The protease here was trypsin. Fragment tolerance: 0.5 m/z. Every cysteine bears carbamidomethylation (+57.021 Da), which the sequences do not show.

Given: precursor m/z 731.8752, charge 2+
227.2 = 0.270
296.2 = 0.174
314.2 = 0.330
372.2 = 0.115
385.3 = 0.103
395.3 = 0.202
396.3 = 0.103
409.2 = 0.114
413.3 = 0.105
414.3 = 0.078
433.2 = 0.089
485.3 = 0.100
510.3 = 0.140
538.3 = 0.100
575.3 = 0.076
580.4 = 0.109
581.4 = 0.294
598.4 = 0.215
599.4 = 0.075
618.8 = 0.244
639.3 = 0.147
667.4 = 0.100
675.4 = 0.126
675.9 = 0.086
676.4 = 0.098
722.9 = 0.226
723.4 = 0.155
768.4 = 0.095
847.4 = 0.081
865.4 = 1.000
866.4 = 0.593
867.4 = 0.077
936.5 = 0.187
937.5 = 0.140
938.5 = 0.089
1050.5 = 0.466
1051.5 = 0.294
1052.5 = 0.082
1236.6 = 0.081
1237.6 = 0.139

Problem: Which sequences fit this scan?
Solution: ILSVNAPETEFDK, probability 99%

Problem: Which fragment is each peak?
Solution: 227.2 is b2; 296.2 is b3-H2O; 314.2 is b3; 385.3 is a4; 395.3 is b4-H2O; 409.2 is y3; 413.3 is b4; 433.2 is y7 2+; 510.3 is b5-NH3; 538.3 is y4; 575.3 is y10 2+; 580.4 is b6-H2O; 581.4 is b6-NH3; 598.4 is b6; 599.4 is b6 isotope; 618.8 is y11 2+; 639.3 is y5; 675.4 is y12 2+; 722.9 is parent-H2O 2+; 768.4 is y6; 847.4 is y7-H2O; 865.4 is y7; 866.4 is y7 isotope; 936.5 is y8; 937.5 is y8 isotope; 1050.5 is y9; 1051.5 is y9 isotope; 1236.6 is y11